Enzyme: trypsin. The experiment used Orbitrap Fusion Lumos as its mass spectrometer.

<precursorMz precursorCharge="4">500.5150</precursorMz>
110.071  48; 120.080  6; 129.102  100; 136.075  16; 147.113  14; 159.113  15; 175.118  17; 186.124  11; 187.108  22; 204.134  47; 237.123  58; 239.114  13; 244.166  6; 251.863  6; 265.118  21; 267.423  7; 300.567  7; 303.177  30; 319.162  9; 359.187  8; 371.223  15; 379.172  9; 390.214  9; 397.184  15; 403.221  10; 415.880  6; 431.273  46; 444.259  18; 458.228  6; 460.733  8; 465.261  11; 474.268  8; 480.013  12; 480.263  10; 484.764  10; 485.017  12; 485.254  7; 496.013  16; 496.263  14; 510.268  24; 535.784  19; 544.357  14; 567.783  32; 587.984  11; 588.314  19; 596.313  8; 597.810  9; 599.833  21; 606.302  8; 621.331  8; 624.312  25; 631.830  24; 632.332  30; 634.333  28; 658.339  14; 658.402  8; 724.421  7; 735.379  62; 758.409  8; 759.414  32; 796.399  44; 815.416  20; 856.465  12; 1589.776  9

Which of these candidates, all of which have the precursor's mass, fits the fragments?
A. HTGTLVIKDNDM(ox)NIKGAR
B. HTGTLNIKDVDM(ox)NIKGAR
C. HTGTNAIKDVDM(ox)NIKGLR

Chosen: B (HTGTLNIKDVDM(ox)NIKGAR).

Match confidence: almost certain, 99%
Assigned peaks: 110.071 = imm. H, 431.273 = y4, 567.783 = y10(2+), 303.177 = y3, 632.332 = y11(2+) isotope, 624.312 = b6, 631.830 = y11(2+), 510.268 = b5, 599.833 = y11-CH4SO(2+), 535.784 = y10-CH4SO(2+), 175.118 = y1, 496.013 = precursor-H2O(4+), 371.223 = y7-CH4SO(2+), 397.184 = b4, 544.357 = y5, 496.263 = precursor-NH3(4+), 239.114 = b2, 856.465 = y8-CH4SO, 403.221 = y7(2+), 379.172 = b4-H2O, 597.810 = b11(2+), 658.402 = y6, 606.302 = b6-H2O, 621.331 = y17(3+), 460.733 = y8(2+), 596.313 = a6, 458.228 = internal KDVD